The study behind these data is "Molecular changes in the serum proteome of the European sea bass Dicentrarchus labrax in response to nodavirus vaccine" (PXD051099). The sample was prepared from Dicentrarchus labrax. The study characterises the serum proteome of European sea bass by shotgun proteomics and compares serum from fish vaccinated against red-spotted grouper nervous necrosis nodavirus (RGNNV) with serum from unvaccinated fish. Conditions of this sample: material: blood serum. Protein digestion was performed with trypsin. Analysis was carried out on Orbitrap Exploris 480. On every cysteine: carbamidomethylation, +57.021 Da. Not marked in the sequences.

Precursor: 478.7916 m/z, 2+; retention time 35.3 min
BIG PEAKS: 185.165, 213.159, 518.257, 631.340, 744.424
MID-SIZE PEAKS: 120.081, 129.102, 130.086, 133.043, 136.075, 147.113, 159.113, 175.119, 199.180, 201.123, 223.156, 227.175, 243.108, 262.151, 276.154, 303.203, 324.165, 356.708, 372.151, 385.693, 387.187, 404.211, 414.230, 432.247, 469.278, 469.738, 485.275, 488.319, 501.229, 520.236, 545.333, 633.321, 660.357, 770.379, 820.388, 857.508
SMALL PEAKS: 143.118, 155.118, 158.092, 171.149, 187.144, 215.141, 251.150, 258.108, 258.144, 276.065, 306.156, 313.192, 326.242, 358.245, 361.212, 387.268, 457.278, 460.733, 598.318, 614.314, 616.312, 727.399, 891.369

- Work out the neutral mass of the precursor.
  The m/z less the proton mass (1.00728), all multiplied by 2, is 955.569 Da.

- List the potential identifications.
  - VLLINQEK | 0.99

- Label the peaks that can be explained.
  m/z 147.11: y1+ +K
m/z 276.15: y2+ +E
m/z 404.21: y3+ +Q
m/z 518.26: y4+ +N
m/z 631.34: y5+ +I
m/z 744.42: y6+ +L
m/z 857.51: y7+ +L
m/z 213.16: b2+ +VL
m/z 326.24: b3+ +L
m/z 129.10: y1-H2O+
m/z 130.09: y1-NH3+
m/z 258.14: y2-H2O+
m/z 387.19: y3-NH3+
m/z 501.23: y4-NH3+
m/z 614.31: y5-NH3+
m/z 727.40: y6-NH3+
m/z 185.17: a2+
m/z 199.18: int. LL-CO
m/z 227.18: int. LL
m/z 243.11: int. NQ
m/z 258.11: int. QE
m/z 372.15: int. NQE
m/z 469.28: int. LINQ